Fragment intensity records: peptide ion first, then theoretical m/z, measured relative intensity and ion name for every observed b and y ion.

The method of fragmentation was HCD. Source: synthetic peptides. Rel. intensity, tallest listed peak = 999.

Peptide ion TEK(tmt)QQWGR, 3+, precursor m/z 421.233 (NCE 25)
175.12:110 [y(1)],231.10:340 [b(2)],232.14:180 [y(2)],273.64:10 [y(4)++],294.68:190 [b(3)++],337.67:20 [y(5)++],358.71:80 [b(4)++],418.22:569 [y(3)],
422.74:60 [b(5)++],516.30:999 [y(6)++],546.28:320 [y(4)],580.82:130 [y(7)++],588.36:190 [b(3)],674.34:200 [y(5)],716.41:50 [b(4)],844.47:10 [b(5)]

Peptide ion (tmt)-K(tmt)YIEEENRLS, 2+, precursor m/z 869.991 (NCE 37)
219.13:61 [y(2)],375.24:112 [y(3)],489.28:979 [y(4)],561.33:326 [b(5)++],587.43:979 [b(1)],618.32:398 [y(5)],625.86:387 [b(6)++],682.88:367 [b(7)++],
747.36:438 [y(6)],750.49:306 [b(2)],760.93:999 [b(8)++],817.47:275 [b(9)++],863.58:245 [b(3)],876.41:153 [y(7)],989.49:102 [y(8)],992.62:357 [b(4)],
1121.66:285 [b(5)],1152.55:316 [y(9)],1250.70:224 [b(6)],1364.75:143 [b(7)]

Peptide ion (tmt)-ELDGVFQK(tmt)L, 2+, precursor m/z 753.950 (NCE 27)
359.21:290 [b(1)],472.30:150 [b(2)],489.36:130 [y(2)],587.32:999 [b(3)],617.42:110 [y(3)],644.35:60 [b(4)],688.40:480 [b(8)++],743.41:180 [b(5)],
764.49:190 [y(4)],863.56:20 [y(5)],890.48:60 [b(6)],920.58:569 [y(6)],1018.54:30 [b(7)],1035.60:80 [y(7)],1148.69:110 [y(8)]

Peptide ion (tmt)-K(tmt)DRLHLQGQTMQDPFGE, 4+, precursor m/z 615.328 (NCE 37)
148.06:510 [y(1)],205.08:489 [y(2)],294.22:62 [b(1)++],351.73:208 [b(2)++],352.15:135 [y(3)],370.24:21 [b(5)+++],407.93:42 [b(6)+++],429.78:52 [b(3)++],
449.20:302 [y(4)],450.62:250 [b(7)+++],469.63:198 [b(8)+++],486.32:52 [b(4)++],512.31:999 [b(9)+++],545.99:677 [b(10)+++],554.85:250 [b(5)++],564.23:21 [y(5)],
587.43:42 [b(1)],589.67:135 [b(11)+++],611.40:166 [b(6)++],632.36:125 [b(12)+++],670.70:427 [b(13)+++],675.42:291 [b(7)++],702.46:83 [b(2)],703.94:208 [b(8)++],
767.96:489 [b(9)++],818.49:250 [b(10)++],884.01:125 [b(11)++],948.04:62 [b(12)++],1005.55:198 [b(13)++]

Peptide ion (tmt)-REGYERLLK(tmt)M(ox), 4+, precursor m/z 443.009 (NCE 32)
166.05:814 [y(1)],193.64:481 [b(1)++],258.16:555 [b(2)++],262.16:111 [y(2)++],286.67:259 [b(3)++],318.70:74 [y(3)++],340.85:814 [b(6)+++],368.20:296 [b(4)++],
375.24:74 [y(4)++],378.55:148 [b(7)+++],432.72:629 [b(5)++],453.29:296 [y(5)++],510.77:74 [b(6)++],515.31:111 [b(2)],517.82:925 [y(6)++],523.31:999 [y(2)],
535.33:407 [b(9)+++],599.35:259 [y(7)++],623.86:74 [b(8)++],627.86:296 [y(8)++],636.40:111 [y(3)],692.38:111 [y(9)++]

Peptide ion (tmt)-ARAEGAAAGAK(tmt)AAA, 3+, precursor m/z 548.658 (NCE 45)
161.09:244 [y(2)],229.16:366 [b(2)++],301.21:268 [b(1)],329.20:500 [b(4)++],357.71:426 [b(5)++],393.23:512 [b(6)++],428.75:439 [b(7)++],457.31:183 [b(2)],
464.26:366 [b(8)++],492.77:999 [b(9)++],528.29:402 [b(10)++],589.39:402 [y(4)],657.39:244 [b(4)],660.42:183 [y(5)],706.92:195 [b(11)++],714.41:134 [b(5)],
717.45:463 [y(6)],785.45:305 [b(6)],788.48:402 [y(7)],856.48:268 [b(7)],859.52:122 [y(8)],927.52:97 [b(8)],984.54:305 [b(9)],1055.58:402 [b(10)]

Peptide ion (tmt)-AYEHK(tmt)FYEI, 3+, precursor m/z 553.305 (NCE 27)
132.10:61 [y(1)],261.14:91 [y(2)],365.69:272 [b(4)++],424.21:61 [y(3)],533.30:61 [y(6)++],544.32:999 [b(5)++],571.28:30 [y(4)],593.31:212 [b(3)],
617.85:575 [b(6)++],699.38:333 [b(7)++],763.91:242 [b(8)++],928.53:91 [y(5)]

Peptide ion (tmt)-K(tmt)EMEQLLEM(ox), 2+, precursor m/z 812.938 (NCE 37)
166.05:80 [y(1)],295.10:30 [y(2)],408.18:10 [y(3)],488.78:250 [b(4)++],552.81:999 [b(5)++],609.35:599 [b(6)++],665.89:220 [b(7)++],716.47:50 [b(2)],
730.42:120 [b(8)++],847.51:30 [b(3)],976.55:120 [b(4)],1104.61:200 [b(5)],1217.70:90 [b(6)],1330.78:30 [b(7)]

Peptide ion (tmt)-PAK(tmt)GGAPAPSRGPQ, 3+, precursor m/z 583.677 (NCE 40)
147.08:739 [y(1)],244.13:949 [y(2)],301.15:290 [y(3)],321.17:90 [y(6)++],378.26:180 [b(3)++],398.26:240 [b(2)],406.77:150 [b(4)++],435.28:619 [b(5)++],
457.25:100 [y(4)],470.80:909 [b(6)++],519.33:210 [b(7)++],554.85:999 [b(8)++],641.34:539 [y(6)],646.89:330 [b(10)++],676.39:100 [y(12)++],711.90:90 [y(13)++],
809.43:899 [y(8)],880.46:90 [y(9)],937.48:130 [y(10)],940.60:140 [b(6)],994.51:460 [y(11)],1108.69:170 [b(8)]

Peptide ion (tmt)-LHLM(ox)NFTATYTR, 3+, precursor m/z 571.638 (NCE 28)
175.12:143 [y(1)],240.66:214 [b(2)++],297.20:500 [b(3)++],343.25:143 [b(1)],370.72:856 [b(4)++],427.74:999 [b(5)++],439.23:143 [y(3)],480.31:999 [b(2)],
501.28:571 [b(6)++],540.28:428 [y(4)],551.80:143 [b(7)++],560.76:71 [y(9)++],593.40:285 [b(3)],611.31:714 [y(5)],712.36:999 [y(6)],859.43:214 [y(7)],
973.47:285 [y(8)]

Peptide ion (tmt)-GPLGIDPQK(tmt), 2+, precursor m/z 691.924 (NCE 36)
287.19:140 [b(1)],376.28:180 [y(1)],384.24:20 [b(2)],497.33:80 [b(3)],504.33:40 [y(2)],554.35:160 [b(4)],601.39:999 [y(3)],667.43:90 [b(5)],
716.41:80 [y(4)],782.46:719 [b(6)],829.50:20 [y(5)],886.52:60 [y(6)],999.60:10 [y(7)],1007.57:20 [b(8)],1096.66:40 [y(8)]

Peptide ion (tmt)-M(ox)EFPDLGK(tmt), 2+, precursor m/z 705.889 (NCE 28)
376.28:170 [y(1)],377.21:210 [b(1)],379.73:20 [y(5)++],433.30:220 [y(2)],506.25:320 [b(2)],546.38:999 [y(3)],653.32:490 [b(3)],661.41:60 [y(4)],
758.46:729 [y(5)],865.40:420 [b(5)],905.53:240 [y(6)],1034.57:130 [y(7)]